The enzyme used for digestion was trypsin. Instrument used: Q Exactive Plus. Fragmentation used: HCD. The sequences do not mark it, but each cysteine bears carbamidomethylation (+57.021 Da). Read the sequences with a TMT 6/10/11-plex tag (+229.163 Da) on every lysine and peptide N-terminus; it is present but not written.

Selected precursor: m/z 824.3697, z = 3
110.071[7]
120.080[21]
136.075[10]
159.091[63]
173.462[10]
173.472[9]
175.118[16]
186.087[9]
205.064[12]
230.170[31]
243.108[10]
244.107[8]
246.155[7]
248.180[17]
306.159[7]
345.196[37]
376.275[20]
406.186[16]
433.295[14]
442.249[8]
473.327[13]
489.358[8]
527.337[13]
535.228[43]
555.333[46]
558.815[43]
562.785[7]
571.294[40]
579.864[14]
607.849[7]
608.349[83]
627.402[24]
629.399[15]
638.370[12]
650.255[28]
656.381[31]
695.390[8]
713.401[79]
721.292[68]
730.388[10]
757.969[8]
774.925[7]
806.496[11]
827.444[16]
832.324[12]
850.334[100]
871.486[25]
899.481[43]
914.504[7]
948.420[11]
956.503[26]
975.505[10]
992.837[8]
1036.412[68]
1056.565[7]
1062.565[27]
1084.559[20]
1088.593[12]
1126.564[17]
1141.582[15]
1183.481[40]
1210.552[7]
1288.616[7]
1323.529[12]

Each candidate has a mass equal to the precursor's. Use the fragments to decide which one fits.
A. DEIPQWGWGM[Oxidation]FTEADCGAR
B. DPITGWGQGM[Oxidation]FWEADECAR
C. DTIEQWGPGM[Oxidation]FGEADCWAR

B
b and y ion matches: 3 for A, 19 for B and 3 for C.

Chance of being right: 99%
Annotated peaks: 175.118 (y1) | 246.155 (y2) | 406.186 (y3) | 535.228 (y4) | 650.255 (y5) | 721.292 (y6) | 850.334 (y7) | 1036.412 (y8) | 1183.481 (y9) | 345.196 (b1) | 442.249 (b2) | 555.333 (b3) | 656.381 (b4) | 713.401 (b5) | 899.481 (b6) | 956.503 (b7) | 1084.559 (b8) | 1141.582 (b9) | 1288.616 (b10) | 832.324 (y7-H2O) | 638.370 (b4-H2O) | 695.390 (b5-H2O) | 527.337 (a3) | 871.486 (a6) | 1056.565 (a8) | 186.087 (internal GQ) | 205.064 (internal GM[Oxidation]) | 243.108 (internal GQG) | 244.107 (internal GW) | 120.080 (imm F) | 159.091 (imm W) | 230.170 (whole tag)